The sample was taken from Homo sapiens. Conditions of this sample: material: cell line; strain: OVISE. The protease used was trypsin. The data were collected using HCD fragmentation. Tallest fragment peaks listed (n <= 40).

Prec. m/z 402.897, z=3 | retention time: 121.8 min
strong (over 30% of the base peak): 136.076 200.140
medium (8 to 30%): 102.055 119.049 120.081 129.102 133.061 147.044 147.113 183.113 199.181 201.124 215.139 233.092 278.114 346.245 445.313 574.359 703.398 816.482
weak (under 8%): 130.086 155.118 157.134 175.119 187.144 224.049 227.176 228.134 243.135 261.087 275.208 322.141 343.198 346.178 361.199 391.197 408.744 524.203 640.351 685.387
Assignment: YNILEEVAKK (confidence 99%)
PTMs: none
Formula: C55H91N13O17
Monoisotopic mass: 1205.6656 Da
Cleavages seen: 8 of 9
Species: Homo sapiens
Measured neutral mass: 1205.669 Da
What each peak is:
  147.11 y1
  275.21 y2
  346.25 y3
  445.31 y4
  574.36 y5
  703.40 y6
  816.48 y7
  408.74 y7++
  278.11 b2
  391.20 b3
  129.10 y1-H2O
  130.09 y1-NH3
  685.39 y6-H2O
  343.20 y6-H2O++
  261.09 b2-NH3
  199.18 IL-CO internal
  200.14 AK internal
  215.14 LE-CO internal
  227.18 IL internal
  228.13 NI internal
  243.14 LE internal
  102.06 Imm-E
  136.08 Imm-Y